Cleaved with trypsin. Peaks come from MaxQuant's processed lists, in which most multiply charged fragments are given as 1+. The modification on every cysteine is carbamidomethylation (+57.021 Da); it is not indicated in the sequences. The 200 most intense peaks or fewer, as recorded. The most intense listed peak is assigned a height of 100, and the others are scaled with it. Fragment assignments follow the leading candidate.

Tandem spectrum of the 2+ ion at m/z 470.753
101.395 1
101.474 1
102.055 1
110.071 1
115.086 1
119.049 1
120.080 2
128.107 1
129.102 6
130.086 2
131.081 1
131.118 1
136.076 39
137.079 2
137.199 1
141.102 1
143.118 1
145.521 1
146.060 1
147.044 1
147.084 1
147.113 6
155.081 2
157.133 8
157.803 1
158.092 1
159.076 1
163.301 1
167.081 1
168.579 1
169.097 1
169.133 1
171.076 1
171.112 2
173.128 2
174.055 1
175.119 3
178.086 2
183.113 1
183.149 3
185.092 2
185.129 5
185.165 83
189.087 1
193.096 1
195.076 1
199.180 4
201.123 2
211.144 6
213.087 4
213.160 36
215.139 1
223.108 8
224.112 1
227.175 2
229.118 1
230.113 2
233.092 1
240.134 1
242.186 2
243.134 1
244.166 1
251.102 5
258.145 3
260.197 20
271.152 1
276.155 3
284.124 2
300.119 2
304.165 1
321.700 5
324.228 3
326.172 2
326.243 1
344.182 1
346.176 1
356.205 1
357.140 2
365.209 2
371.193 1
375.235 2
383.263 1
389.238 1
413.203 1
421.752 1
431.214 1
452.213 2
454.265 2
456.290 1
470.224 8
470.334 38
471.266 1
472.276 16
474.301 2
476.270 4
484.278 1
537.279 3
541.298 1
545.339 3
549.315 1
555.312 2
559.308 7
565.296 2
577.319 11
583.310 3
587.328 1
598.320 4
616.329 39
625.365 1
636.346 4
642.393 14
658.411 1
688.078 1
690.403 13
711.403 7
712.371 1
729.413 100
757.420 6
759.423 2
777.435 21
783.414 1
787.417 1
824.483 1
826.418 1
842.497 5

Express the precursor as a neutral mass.
Result 939.491 Da; calc: (m/z − 1.00728) × 2.

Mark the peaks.
* 147.113 = y1 +K
* 276.155 = y2 +E
* 389.238 = y3 +L
* 476.270 = y4 +S
* 577.319 = y5 +T
* 690.403 = y6 +I
* 777.435 = y7 +S
* 251.102 = b2 +YS
* 129.102 = y1-H2O
* 130.086 = y1-NH3
* 258.145 = y2-H2O
* 559.308 = y5-H2O
* 759.423 = y7-H2O
* 233.092 = b2-H2O
* 346.176 = b3-H2O
* 223.108 = a2
* 431.214 = internal-TSLE
* 102.055 = E immonium
* 136.076 = Y immonium
* 137.079 = Y immonium+i
* 224.112 = a2+i

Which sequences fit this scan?
YSITSLEK (0.99)

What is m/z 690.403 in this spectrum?
The signal at m/z 690.403 is annotated y6: the last 6 residues (ITSLEK), charge 1+.